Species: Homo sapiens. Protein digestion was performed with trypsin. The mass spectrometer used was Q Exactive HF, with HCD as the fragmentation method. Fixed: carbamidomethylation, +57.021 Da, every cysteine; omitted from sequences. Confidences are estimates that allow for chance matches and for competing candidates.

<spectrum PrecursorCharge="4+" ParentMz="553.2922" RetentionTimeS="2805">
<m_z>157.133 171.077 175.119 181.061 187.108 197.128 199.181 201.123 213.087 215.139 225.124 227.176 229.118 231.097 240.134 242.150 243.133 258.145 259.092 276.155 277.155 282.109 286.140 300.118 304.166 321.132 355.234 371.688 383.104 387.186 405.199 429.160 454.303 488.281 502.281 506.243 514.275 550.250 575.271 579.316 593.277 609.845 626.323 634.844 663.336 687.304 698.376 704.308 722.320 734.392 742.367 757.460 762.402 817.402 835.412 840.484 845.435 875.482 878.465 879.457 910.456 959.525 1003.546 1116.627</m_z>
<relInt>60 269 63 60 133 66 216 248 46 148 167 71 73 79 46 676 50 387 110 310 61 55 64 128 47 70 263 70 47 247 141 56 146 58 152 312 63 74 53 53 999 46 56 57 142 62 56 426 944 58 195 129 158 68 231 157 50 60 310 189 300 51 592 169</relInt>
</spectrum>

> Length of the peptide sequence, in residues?
19 residues in total.

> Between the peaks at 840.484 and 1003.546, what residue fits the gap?
The separation is 163.062, consistent with tyrosine (Y) at residue mass 163.063.

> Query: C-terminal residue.
The residue is lysine (K).

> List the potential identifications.
LQLVKEEYITSALESTEEK
Estimated probability: 99%

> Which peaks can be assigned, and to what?
593.277 -> y5, 722.320 -> y6, 242.150 -> b2, 1003.546 -> b8, 704.308 -> y6-H2O, 258.145 -> y2-H2O, 506.243 -> y4, 276.155 -> y2, 355.234 -> b3, 387.186 -> y3-H2O, 835.412 -> y7, 1116.627 -> b9, 225.124 -> b2-NH3, 840.484 -> b7, 502.281 -> b8++, 215.139 -> IT internal, 454.303 -> b4, 405.199 -> y3, 259.092 -> EE internal, 231.097 -> TE internal, 550.250 -> KEEY internal, 817.402 -> y7-H2O, 197.128 -> IT-H2O internal, 277.155 -> YI internal, 575.271 -> y5-H2O, 243.133 -> LE internal, 213.087 -> TE-H2O internal

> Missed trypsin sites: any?
Missed cleavages: 1; C-terminal to K5.